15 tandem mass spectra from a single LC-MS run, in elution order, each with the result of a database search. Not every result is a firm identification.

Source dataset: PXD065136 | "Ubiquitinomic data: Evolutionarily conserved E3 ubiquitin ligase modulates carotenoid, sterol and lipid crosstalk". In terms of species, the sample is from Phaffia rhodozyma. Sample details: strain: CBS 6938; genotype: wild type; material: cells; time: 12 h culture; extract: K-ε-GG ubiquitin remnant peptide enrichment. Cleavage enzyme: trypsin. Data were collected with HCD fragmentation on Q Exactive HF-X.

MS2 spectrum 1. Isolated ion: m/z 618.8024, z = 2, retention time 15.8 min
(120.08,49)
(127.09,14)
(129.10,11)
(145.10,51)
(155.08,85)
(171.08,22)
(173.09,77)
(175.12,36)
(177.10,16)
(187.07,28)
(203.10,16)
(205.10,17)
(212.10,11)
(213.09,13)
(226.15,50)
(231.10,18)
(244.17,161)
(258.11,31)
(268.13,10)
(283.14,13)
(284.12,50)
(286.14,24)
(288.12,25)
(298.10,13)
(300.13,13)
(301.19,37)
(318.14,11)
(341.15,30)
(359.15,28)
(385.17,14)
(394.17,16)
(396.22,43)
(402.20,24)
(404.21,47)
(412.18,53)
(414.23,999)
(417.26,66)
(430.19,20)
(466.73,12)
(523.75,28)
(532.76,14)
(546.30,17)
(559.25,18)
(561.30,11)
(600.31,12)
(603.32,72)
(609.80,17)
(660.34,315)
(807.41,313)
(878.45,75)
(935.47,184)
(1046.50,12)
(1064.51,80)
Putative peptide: ATEGAFGGEK[GG]R
Posterior probability: 99%
Runners-up: n/a
Fragment matches: imm(F) (120.08), a2 (145.10), b2-H2O (155.08), b2 (173.09), y1 (175.12), int(FG-CO) (177.10), int(EG) (187.07), int(TE-CO) (203.10), int(FG) (205.10), int(TE-H2O) (213.09), int(TE) (231.10), int(EGA) (258.11), b3-H2O (284.12), int(TEG) (288.12), b4-H2O (341.15), b4 (359.15), a5 (402.20), y6++ (404.21), b5-H2O (412.18), y2 (417.26), b5 (430.19), y9-H2O++ (523.75), y9++ (532.76), y3 (546.30), b6-H2O (559.25), y4 (603.32), p-H2O++ (609.80), y5 (660.34), y6 (807.41), y7 (878.45), y8 (935.47), y9-H2O (1046.50), y9 (1064.51)

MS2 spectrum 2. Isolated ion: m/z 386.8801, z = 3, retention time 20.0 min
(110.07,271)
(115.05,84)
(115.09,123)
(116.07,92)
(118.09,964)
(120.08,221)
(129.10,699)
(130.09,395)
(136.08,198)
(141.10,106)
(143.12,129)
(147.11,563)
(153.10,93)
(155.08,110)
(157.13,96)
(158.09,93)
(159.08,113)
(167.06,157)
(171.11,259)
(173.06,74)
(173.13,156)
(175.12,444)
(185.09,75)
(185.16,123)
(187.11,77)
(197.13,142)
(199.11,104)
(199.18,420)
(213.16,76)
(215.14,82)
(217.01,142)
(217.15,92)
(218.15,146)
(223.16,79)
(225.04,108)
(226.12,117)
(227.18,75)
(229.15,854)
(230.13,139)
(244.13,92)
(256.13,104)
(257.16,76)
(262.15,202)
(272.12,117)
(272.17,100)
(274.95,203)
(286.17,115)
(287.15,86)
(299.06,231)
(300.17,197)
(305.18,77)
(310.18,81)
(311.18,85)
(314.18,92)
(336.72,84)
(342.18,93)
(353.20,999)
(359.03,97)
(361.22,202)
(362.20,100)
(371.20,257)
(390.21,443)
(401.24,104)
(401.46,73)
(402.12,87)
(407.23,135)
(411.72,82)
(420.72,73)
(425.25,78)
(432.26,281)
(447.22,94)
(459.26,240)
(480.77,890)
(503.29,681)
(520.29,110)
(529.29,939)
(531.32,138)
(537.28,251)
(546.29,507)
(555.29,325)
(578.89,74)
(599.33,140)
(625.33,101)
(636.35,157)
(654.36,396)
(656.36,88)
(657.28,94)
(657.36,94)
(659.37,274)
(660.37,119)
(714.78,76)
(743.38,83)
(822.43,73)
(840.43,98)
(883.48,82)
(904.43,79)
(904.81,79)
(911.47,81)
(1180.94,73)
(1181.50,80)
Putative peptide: TPFRPTPGSAK
Posterior probability: 99%
Runners-up: n/a
Fragment matches: imm(F) (120.08), y1-H2O (129.10), y1-NH3 (130.09), y1 (147.11), a2 (171.11), b2 (199.11), y2 (218.15), y5++ (230.13), int(TPG) (256.13), b5++ (300.17), y3 (305.18), b6-NH3++ (342.18), y10+++ (353.20), y4 (362.20), b7-H2O++ (390.21), y8++ (407.23), y5 (459.26), y9++ (480.77), y10-H2O++ (520.29), y10++ (529.29), b5 (599.33), y7 (657.36)

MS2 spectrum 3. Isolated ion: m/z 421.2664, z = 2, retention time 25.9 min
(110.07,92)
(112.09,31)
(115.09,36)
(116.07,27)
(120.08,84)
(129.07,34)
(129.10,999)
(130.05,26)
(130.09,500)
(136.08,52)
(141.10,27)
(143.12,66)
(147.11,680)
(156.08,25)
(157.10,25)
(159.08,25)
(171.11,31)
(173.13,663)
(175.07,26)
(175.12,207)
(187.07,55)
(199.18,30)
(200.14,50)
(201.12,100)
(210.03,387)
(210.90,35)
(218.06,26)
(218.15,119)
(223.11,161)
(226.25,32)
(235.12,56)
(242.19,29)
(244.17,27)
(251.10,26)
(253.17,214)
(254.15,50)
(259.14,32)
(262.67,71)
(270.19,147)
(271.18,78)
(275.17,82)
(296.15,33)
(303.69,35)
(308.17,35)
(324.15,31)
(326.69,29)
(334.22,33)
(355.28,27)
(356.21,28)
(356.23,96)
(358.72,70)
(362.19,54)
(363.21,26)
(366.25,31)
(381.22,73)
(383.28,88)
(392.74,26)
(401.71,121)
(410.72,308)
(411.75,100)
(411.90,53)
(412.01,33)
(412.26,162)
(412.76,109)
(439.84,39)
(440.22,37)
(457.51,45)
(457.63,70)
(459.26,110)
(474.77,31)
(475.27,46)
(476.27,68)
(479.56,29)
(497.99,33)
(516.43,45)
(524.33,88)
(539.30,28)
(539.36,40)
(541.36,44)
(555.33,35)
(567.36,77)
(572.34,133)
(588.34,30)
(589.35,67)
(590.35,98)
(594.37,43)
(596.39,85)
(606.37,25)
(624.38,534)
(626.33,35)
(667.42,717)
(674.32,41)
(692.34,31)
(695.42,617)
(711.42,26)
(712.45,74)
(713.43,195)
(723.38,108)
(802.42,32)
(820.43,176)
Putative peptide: LRLPSGAK
Posterior probability: 95%
Runners-up: n/a
Fragment matches: imm(R-NH3) (112.09), y1-H2O (129.10), y1-NH3 (130.09), y1 (147.11), y2-H2O (200.14), y2-NH3 (201.12), y2 (218.15), b2-NH3 (253.17), b2 (270.19), y3 (275.17), b6-H2O++ (303.69), a3 (355.28), y7-NH3++ (356.21), b3-NH3 (366.25), b3 (383.28), p-H2O++ (412.26), p-NH3++ (412.76), y5 (459.26), a5 (539.36), b5 (567.36), y6 (572.34), a6 (596.39), b6-H2O (606.37), b6 (624.38), a7 (667.42), b7 (695.42), y7-NH3 (711.42)
Likely also present: SLIKPPSSAPHK (3+, m/z 421.25): y3 (381.22), y5 (539.30), y6 (626.33), y7 (723.38), y8 (820.43)

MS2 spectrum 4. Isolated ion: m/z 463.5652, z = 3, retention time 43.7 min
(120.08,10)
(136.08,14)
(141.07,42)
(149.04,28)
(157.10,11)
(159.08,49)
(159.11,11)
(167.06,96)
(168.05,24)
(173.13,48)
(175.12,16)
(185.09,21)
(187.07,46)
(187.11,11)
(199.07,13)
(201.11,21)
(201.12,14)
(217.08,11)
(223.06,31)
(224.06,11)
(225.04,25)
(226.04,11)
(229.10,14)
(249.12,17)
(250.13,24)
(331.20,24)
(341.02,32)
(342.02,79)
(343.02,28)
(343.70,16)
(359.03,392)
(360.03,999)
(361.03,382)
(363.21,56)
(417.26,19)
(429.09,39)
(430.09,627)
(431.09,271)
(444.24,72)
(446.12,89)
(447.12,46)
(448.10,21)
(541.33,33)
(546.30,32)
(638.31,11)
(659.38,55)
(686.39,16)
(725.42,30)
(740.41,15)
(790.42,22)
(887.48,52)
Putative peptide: GEESVPMLEK[GG]R
Posterior probability: 90%
Runners-up: n/a
Fragment matches: a2 (159.08), y1 (175.12), b2 (187.07), y2 (417.26), y6++ (444.24), y3 (546.30), y4 (659.38), y5 (790.42), y6 (887.48)

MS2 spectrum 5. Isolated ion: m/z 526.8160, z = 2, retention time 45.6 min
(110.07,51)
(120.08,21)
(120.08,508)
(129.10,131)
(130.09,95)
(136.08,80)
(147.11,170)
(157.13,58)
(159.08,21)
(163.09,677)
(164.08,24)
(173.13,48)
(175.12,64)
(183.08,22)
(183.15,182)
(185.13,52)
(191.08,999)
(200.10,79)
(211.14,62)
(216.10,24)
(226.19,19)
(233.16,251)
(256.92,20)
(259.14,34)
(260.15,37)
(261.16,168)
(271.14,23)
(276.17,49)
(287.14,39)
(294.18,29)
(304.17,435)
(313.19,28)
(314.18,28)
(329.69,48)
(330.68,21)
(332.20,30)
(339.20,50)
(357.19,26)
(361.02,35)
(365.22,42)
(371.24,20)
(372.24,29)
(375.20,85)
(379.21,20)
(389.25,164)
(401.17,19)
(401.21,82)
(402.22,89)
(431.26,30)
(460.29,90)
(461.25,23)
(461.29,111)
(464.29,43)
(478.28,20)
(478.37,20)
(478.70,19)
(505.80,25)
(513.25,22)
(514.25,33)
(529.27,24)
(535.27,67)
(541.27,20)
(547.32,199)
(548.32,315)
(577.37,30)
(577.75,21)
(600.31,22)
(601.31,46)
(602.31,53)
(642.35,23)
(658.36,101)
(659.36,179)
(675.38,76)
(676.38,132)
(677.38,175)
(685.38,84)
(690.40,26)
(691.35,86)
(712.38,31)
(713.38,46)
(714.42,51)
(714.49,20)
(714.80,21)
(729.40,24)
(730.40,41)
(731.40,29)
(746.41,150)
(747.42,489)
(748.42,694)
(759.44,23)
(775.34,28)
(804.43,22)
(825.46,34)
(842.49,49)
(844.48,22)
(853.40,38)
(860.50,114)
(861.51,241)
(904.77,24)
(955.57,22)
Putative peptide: PIQHIVAFK
Posterior probability: 99%
Runners-up: n/a
Fragment matches: imm(H) (110.07), imm(F) (120.08), y1-H2O (129.10), y1-NH3 (130.09), y1 (147.11), a2 (183.15), b2 (211.14), y2-H2O (276.17), y2 (294.18), b3 (339.20), y3 (365.22), y4 (464.29), y8++ (478.28), y5 (577.37), y6 (714.42), b7 (759.44), y7-NH3 (825.46), y7 (842.49), y8 (955.57)

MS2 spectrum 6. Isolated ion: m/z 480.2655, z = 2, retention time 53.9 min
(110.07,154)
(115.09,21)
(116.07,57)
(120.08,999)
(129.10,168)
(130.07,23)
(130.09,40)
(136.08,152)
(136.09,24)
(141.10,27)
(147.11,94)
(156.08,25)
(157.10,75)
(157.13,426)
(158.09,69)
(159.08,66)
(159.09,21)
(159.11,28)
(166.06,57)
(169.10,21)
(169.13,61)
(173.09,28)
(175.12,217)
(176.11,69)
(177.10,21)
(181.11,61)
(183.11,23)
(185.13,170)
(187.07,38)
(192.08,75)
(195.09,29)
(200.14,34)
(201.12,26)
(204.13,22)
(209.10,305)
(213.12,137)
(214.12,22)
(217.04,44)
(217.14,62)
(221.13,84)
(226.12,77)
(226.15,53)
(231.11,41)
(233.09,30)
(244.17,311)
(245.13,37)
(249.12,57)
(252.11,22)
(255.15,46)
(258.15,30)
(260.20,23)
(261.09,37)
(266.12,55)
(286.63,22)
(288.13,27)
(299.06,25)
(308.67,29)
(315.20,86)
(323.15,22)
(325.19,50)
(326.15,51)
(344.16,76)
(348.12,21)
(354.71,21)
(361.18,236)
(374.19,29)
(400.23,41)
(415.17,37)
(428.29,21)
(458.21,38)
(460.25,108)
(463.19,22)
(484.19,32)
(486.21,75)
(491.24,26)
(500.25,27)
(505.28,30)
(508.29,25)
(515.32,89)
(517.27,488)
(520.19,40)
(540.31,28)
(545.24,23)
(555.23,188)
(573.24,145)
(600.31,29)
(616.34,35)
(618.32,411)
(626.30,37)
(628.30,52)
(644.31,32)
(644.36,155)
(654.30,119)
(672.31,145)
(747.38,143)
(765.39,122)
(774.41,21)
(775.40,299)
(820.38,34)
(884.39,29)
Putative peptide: ALMESLAPK
Posterior probability: 99%
Runners-up: n/a
Fragment matches: y1-H2O (129.10), y1-NH3 (130.09), y1 (147.11), a2 (157.13), b2 (185.13), y2-H2O (226.15), y2 (244.17), y3 (315.20), y4 (428.29), y5 (515.32), y6 (644.36), y7 (775.40)
Likely also present: AHGGYSVFTGVGER (3+, m/z 479.57): y1 (175.12), b2 (209.10), b3 (266.12), b4 (323.15), y3 (361.18), y4 (460.25), b5 (486.21), y5 (517.27), b6 (573.24), y6 (618.32), b7 (672.31), y7 (765.39)

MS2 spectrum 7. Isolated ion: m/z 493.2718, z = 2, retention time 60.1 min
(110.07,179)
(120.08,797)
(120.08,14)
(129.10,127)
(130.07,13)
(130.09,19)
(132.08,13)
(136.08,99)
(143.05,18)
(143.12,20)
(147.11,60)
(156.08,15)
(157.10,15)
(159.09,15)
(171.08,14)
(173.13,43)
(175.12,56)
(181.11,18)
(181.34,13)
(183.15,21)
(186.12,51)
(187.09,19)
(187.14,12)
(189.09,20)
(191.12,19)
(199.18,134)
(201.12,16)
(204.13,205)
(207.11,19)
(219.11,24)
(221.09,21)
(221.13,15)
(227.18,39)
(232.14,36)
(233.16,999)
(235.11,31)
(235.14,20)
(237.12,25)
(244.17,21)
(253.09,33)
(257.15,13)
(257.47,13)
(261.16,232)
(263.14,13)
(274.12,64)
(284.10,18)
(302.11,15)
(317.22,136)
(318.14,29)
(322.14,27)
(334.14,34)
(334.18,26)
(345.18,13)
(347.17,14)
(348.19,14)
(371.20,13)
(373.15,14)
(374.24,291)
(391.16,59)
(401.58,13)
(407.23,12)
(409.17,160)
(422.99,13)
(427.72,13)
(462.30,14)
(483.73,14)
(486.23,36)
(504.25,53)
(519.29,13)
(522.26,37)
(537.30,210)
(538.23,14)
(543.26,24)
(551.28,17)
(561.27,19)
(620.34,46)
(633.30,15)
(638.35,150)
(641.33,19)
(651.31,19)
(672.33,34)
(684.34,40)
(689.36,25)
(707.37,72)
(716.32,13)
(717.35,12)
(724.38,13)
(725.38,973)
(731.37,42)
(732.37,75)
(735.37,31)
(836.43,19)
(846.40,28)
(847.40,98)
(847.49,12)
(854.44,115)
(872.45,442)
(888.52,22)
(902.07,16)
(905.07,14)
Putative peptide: IFSTYGLGK
Posterior probability: 99%
Runners-up: n/a
Fragment matches: imm(F) (120.08), y1-H2O (129.10), y1-NH3 (130.09), imm(Y) (136.08), y1 (147.11), int(ST-H2O) (171.08), y2-H2O (186.12), int(ST) (189.09), y2 (204.13), int(FS-CO) (207.11), int(YG) (221.09), a2 (233.16), int(FS) (235.11), b2 (261.16), y3 (317.22), int(TYG) (322.14), int(YGL) (334.18), b3 (348.19), y4 (374.24), int(STYG) (409.17), y8-H2O++ (427.72), y5 (537.30), y6-H2O (620.34), y6 (638.35), b6-H2O (651.31), y7-H2O (707.37), y7 (725.38), y8-H2O (854.44), y8 (872.45)

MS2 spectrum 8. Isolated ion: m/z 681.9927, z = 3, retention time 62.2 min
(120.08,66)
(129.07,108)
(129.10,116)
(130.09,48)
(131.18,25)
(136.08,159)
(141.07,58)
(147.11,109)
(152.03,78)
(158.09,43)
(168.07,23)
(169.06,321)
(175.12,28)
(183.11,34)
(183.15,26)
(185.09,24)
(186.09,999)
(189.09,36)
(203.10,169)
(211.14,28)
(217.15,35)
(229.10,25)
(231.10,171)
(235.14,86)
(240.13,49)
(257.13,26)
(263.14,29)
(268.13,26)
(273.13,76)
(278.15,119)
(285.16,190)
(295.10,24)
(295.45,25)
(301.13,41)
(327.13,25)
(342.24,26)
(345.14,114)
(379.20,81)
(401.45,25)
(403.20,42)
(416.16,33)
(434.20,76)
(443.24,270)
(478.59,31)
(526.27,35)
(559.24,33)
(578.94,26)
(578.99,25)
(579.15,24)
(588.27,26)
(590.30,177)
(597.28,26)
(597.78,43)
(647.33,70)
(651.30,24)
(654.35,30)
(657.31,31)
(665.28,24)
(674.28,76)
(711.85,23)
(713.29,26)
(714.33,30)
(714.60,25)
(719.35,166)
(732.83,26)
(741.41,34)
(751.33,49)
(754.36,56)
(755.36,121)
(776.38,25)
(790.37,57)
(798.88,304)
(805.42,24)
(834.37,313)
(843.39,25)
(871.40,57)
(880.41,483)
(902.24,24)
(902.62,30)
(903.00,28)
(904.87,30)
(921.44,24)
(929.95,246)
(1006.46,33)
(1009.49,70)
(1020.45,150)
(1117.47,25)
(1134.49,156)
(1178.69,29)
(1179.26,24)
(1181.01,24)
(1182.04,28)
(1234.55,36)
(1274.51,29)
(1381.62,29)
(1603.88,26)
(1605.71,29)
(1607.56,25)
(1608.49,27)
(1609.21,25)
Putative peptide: GQVYSSEQRPGTPMFTMK
Posterior probability: 99%
Runners-up: n/a
Fragment matches: imm(F) (120.08), y1-H2O (129.10), y1-NH3 (130.09), imm(Y) (136.08), y1 (147.11), a2 (158.09), b2-NH3 (169.06), b2 (186.09), int(PM) (229.10), int(VY-CO) (235.14), int(VY) (263.14), b3-NH3 (268.13), y2 (278.15), b3 (285.16), y3 (379.20), y4 (526.27), y11++ (647.33), y5 (657.31), y12++ (711.85), y6 (754.36), y13++ (755.36), y14-NH3++ (790.37), y14++ (798.88), y15-H2O++ (871.40), y15++ (880.41), y16-NH3++ (921.44), y16++ (929.95), y9 (1009.49)
Likely also present: TENWDEFPNGR (2+, m/z 682.80): y1 (175.12), b2 (231.10), b3 (345.14), y4 (443.24), y5 (590.30), y6 (719.35), y7 (834.37), y8 (1020.45), y9 (1134.49)

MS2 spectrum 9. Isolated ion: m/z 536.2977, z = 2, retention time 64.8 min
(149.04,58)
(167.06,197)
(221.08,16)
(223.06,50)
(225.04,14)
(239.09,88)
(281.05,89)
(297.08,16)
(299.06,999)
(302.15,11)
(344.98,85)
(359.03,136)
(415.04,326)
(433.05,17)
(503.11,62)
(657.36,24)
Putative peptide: LGMIPADGIGK
Posterior probability: 60%
Runners-up: n/a
Fragment matches: b3 (302.15), y7 (657.36)

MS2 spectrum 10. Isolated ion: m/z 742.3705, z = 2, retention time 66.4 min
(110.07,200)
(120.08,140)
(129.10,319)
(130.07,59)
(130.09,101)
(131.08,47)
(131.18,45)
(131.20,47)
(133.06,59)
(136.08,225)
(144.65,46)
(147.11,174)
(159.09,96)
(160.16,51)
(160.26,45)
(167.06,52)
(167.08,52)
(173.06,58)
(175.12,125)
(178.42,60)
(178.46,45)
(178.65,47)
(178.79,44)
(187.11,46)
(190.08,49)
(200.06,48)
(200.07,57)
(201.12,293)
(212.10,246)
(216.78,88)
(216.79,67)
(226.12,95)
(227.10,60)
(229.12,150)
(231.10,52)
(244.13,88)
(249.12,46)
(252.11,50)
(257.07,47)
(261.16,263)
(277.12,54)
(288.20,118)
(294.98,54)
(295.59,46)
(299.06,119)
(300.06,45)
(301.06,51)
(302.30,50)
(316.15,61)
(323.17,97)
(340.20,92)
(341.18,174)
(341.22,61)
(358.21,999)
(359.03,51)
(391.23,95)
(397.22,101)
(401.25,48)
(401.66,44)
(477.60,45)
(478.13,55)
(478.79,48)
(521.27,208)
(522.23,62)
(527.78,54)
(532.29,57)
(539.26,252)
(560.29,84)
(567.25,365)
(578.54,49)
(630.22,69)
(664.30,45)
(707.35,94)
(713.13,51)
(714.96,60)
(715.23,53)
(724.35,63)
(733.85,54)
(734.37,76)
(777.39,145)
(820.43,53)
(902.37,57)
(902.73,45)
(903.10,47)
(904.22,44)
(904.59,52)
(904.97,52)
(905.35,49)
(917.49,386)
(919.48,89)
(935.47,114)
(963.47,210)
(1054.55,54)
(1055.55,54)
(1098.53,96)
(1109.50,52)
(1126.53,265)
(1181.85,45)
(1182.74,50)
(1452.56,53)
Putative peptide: DLSNHPLWYPNK
Posterior probability: 99%
Runners-up: n/a
Fragment matches: imm(H) (110.07), y1-H2O (129.10), y1-NH3 (130.09), imm(Y) (136.08), y1 (147.11), imm(W) (159.09), a2 (201.12), int(PN) (212.10), b2 (229.12), y2-NH3 (244.13), int(NH) (252.11), y2 (261.16), b3 (316.15), y3-H2O (340.20), y3-NH3 (341.18), y3 (358.21), int(PLW) (397.22), y4 (521.27), y8++ (527.78), a5 (539.26), int(PLWY) (560.29), b5 (567.25), b6 (664.30), y5 (707.35), p-NH3++ (733.85), b7 (777.39), y6 (820.43), y7 (917.49), a8 (935.47), b8 (963.47), y8 (1054.55), y8 iso1 (1055.55), a9 (1098.53), b9-NH3 (1109.50), b9 (1126.53)

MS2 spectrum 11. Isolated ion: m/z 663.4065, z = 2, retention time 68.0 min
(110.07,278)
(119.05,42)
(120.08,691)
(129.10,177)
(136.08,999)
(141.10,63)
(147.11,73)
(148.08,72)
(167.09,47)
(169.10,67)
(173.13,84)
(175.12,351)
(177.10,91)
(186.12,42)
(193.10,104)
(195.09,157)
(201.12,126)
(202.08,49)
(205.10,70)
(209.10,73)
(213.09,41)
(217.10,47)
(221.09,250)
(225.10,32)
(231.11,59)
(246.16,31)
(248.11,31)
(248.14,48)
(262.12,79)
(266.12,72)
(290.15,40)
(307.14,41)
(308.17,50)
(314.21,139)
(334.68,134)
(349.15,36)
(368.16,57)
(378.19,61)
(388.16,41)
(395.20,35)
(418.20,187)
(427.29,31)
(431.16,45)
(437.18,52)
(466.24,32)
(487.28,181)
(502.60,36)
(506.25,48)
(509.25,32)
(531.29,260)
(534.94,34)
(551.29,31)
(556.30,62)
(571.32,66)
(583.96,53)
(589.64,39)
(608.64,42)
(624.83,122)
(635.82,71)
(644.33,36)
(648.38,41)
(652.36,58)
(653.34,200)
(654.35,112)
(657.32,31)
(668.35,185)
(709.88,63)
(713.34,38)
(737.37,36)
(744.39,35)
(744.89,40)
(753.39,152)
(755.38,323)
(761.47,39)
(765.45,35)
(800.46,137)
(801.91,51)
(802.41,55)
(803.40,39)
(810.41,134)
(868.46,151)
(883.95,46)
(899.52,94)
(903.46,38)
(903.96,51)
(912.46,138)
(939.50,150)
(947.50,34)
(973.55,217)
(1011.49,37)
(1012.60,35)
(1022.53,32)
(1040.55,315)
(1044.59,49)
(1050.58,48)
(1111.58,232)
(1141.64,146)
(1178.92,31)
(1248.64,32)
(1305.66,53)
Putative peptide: SLLIVPDKEALK
Posterior probability: 90%
Runners-up: n/a
Fragment matches: y1-H2O (129.10), y1 (147.11), a2 (173.13), b2 (201.12), b3 (314.21), b4 (427.29), y7 (800.46), y8 (899.52), y9 (1012.60)
Likely also present: YGFNSLGHATALSHIQDR (3+, m/z 663.00): y1 (175.12), b2 (221.09), y2 (290.15), b3 (368.16), y3 (418.20), y4 (531.29), y5 (668.35), y6 (755.38), y7 (868.46), y8 (939.50), y9 (1040.55), y10 (1111.58), y11 (1248.64), y12 (1305.66)

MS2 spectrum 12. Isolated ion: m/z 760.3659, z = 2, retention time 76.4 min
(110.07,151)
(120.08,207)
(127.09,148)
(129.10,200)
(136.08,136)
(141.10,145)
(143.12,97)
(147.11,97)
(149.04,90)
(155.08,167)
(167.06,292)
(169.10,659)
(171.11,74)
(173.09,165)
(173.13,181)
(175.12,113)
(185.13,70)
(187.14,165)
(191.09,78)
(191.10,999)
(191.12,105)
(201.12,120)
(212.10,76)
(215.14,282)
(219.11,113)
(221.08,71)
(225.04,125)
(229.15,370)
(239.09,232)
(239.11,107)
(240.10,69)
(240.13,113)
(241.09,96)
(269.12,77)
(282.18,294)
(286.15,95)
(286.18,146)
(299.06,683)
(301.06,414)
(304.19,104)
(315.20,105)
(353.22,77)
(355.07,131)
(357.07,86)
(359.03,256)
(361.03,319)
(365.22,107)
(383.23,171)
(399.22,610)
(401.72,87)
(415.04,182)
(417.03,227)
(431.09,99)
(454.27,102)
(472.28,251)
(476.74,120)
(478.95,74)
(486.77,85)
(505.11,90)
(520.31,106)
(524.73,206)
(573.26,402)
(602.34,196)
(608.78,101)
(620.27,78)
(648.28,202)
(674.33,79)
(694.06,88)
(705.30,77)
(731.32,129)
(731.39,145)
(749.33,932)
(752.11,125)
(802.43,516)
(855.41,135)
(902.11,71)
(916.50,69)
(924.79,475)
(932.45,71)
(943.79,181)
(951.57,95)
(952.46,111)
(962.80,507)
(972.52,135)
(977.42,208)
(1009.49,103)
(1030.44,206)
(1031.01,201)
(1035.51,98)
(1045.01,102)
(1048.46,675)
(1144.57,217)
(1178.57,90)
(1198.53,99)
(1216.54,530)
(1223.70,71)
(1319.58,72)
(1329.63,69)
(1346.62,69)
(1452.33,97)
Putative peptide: AFYEHTPMAPAITA
Posterior probability: 99%
Runners-up: n/a
Fragment matches: imm(H) (110.07), imm(F) (120.08), imm(Y) (136.08), y2-H2O (173.09), y2 (191.10), a2 (191.12), b2 (219.11), int(APA) (240.13), int(PAI) (282.18), y3-H2O (286.18), y3 (304.19), int(APAI) (353.22), int(PAIT) (383.23), y5-H2O (454.27), y5 (472.28), b9++ (524.73), b10++ (573.26), b11++ (608.78), b5 (648.28), b6-H2O (731.32), b6 (749.33), b8 (977.42), b9-H2O (1030.44), b9 (1048.46), b11-H2O (1198.53), b11 (1216.54), b12 (1329.63)

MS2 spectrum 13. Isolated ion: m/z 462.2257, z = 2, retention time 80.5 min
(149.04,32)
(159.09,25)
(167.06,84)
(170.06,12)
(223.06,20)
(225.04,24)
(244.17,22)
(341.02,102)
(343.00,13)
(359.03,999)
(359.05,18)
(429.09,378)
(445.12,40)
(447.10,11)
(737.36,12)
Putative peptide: WSFQMPK
Posterior probability: 90%
Runners-up: n/a
Fragment matches: imm(W) (159.09), y2 (244.17), y6 (737.36)

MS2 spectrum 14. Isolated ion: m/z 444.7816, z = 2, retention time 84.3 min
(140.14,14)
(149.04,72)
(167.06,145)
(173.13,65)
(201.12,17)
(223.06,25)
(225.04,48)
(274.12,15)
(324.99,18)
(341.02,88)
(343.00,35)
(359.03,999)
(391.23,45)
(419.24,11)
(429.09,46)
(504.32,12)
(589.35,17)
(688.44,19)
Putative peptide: SLAILPFK
Posterior probability: 90%
Runners-up: n/a
Fragment matches: a2 (173.13), b2 (201.12), y3 (391.23), y4 (504.32), y6 (688.44)

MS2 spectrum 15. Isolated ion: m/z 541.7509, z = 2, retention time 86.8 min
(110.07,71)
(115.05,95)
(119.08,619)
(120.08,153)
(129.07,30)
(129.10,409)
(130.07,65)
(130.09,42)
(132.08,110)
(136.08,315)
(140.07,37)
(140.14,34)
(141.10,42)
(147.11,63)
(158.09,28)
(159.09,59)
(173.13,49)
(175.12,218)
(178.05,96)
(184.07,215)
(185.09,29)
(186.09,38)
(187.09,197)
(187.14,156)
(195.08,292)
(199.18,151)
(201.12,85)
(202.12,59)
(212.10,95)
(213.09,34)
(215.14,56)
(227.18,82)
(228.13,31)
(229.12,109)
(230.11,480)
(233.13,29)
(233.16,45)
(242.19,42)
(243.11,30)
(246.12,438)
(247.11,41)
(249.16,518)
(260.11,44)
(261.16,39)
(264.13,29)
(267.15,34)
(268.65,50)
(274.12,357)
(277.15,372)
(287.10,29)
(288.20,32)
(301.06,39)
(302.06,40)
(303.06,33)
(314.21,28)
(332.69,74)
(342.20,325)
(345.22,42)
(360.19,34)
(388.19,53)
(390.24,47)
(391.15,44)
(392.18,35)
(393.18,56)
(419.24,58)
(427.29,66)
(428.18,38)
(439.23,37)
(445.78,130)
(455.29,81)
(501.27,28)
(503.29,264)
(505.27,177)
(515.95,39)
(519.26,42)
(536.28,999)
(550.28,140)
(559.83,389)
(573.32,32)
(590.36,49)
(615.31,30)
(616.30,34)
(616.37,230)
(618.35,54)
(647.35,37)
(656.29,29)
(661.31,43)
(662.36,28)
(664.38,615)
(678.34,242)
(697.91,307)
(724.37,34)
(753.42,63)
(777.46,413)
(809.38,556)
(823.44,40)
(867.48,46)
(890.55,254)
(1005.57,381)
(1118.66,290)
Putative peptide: SWMQMMLR
Posterior probability: 99%
Runners-up: n/a
Fragment matches: y1-NH3 (158.09), imm(W) (159.09), y1 (175.12), a2 (246.12), b2 (274.12), y2 (288.20), y3 (419.24), y4 (550.28), y5-NH3 (661.31), y5 (678.34), y6 (809.38)